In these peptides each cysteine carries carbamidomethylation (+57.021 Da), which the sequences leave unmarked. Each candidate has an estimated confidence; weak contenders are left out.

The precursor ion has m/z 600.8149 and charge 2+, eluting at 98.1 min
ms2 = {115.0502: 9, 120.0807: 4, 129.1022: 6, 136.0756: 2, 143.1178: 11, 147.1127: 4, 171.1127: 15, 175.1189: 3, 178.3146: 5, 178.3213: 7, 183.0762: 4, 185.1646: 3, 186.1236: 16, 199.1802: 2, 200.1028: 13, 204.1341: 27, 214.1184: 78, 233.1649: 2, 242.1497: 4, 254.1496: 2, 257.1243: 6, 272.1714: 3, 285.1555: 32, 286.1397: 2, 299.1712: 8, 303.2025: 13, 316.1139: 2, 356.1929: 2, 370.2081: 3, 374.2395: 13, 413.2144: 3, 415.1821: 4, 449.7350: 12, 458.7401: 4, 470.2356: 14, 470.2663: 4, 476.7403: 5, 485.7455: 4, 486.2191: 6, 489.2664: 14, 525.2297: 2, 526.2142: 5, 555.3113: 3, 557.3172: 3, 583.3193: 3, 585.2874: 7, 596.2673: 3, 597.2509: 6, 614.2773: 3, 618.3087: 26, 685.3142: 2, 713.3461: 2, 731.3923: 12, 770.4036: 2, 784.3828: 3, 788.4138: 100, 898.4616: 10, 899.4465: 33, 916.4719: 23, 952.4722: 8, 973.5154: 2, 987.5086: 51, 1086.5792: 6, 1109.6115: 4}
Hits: {"[+43.0058]-AVAQGIEDAVGK": 0.90}
Chemical formula: C50H85N15O19 | Theoretical neutral mass: 1199.6146 Da | Precursor error: +0.5 ppm | Residues the ladder does not order: none
Peak assignments:
788.4138	y8
214.1184	b2
987.5086	y10
899.4465	y9-NH3
285.1555	b3
204.1341	y2
618.3087	y6
916.4719	y9
186.1236	a2
171.1127	int VA
489.2664	y5
470.2356	b5
200.1028	int AQ
303.2025	y3
374.2395	y4
731.3923	y7
449.7350	y9-H2O 2+
143.1178	int VA-CO
898.4616	y9-H2O
115.0502	b1
299.1712	int VAQ
257.1243	int AQG
129.1022	y1-H2O
1086.5792	y11
147.1127	y1
415.1821	int GIED
485.7455	y10-NH3 2+
458.7401	y9 2+
370.2081	int AQGI
413.2144	b4
583.3193	b6
770.4036	y8-H2O
316.1139	int EDA
286.1397	int DAV
356.1929	int VAQG

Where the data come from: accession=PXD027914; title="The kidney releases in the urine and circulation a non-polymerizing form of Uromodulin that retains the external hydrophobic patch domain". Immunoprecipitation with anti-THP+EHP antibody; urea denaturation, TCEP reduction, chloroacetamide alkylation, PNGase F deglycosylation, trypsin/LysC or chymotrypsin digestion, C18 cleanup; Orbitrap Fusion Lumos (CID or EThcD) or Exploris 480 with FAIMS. The peptides come from proteins digested with trypsin. Precursors were fragmented using HCD.